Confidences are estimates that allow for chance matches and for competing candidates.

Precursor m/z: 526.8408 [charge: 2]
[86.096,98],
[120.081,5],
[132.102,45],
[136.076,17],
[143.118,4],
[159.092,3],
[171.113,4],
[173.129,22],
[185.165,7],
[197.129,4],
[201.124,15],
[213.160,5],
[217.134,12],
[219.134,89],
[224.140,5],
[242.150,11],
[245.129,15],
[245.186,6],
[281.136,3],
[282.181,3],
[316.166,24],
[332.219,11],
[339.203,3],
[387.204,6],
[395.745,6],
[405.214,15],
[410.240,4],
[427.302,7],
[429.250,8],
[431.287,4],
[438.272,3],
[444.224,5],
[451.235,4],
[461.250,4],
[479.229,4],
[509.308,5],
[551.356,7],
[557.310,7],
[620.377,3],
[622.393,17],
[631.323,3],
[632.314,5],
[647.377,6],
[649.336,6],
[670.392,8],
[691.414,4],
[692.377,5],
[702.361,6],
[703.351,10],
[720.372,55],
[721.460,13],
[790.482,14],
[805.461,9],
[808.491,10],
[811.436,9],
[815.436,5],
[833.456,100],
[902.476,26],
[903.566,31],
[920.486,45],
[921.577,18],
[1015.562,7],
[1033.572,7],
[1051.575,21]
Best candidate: VLAGPLAVSLL (99%)
Elemental formula: C50H89N11O13 | Monoisotopic mass: 1051.6641 Da | Matched intensity: 31% | Bond coverage: 7 of 10 | Protein match: Semaphorin-5B (SEMA5B, Q9P283) | Protein positions: 60-70 | Taxon: Homo sapiens
Ions assigned:
[86.096,98] <Imm-L/I>,
[120.081,5] <?>,
[132.102,45] <y1>,
[136.076,17] <?>,
[143.118,4] <?>,
[159.092,3] <?>,
[171.113,4] <?>,
[173.129,22] <?>,
[185.165,7] <a2>,
[197.129,4] <?>,
[201.124,15] <?>,
[213.160,5] <b2>,
[217.134,12] <?>,
[219.134,89] <?>,
[224.140,5] <?>,
[242.150,11] <?>,
[245.129,15] <?>,
[245.186,6] <y2>,
[281.136,3] <?>,
[282.181,3] <int PLA>,
[316.166,24] <?>,
[332.219,11] <y3>,
[339.203,3] <int LAGP>,
[387.204,6] <?>,
[395.745,6] <?>,
[405.214,15] <?>,
[410.240,4] <?>,
[427.302,7] <?>,
[429.250,8] <?>,
[431.287,4] <y4>,
[438.272,3] <b5>,
[444.224,5] <?>,
[451.235,4] <?>,
[461.250,4] <?>,
[479.229,4] <?>,
[509.308,5] <?>,
[551.356,7] <b6>,
[557.310,7] <?>,
[620.377,3] <?>,
[622.393,17] <b7>,
[631.323,3] <?>,
[632.314,5] <?>,
[647.377,6] <?>,
[649.336,6] <?>,
[670.392,8] <?>,
[691.414,4] <?>,
[692.377,5] <?>,
[702.361,6] <?>,
[703.351,10] <?>,
[720.372,55] <?>,
[721.460,13] <b8>,
[790.482,14] <b9-H2O>,
[805.461,9] <?>,
[808.491,10] <b9>,
[811.436,9] <?>,
[815.436,5] <?>,
[833.456,100] <?>,
[902.476,26] <?>,
[903.566,31] <b10-H2O>,
[920.486,45] <?>,
[921.577,18] <b10>,
[1015.562,7] <?>,
[1033.572,7] <?>,
[1051.575,21] <?>
Probably co-isolated: QLYPFAISL, charge 2, m/z 526.30; its peaks: y2 219.134, b2 242.150, b3 405.214, y6 647.377, b5 649.336, b6 720.372, b7 833.456, b8 920.486

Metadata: Organism(s): Homo sapiens. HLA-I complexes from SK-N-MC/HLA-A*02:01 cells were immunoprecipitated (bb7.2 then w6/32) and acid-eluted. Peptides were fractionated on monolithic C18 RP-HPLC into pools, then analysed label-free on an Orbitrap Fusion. Sample conditions: run type: fraction series; strain: SK-N-MC expressing HLA-A*02:01; material: cells; health: Ewing sarcoma; treatment: untreated; extract: HLA class I peptides (bb7.2 immunoprecipitation); fraction: 3. No digest: the peptides were measured without adding a protease. Analysis was carried out on Orbitrap Fusion.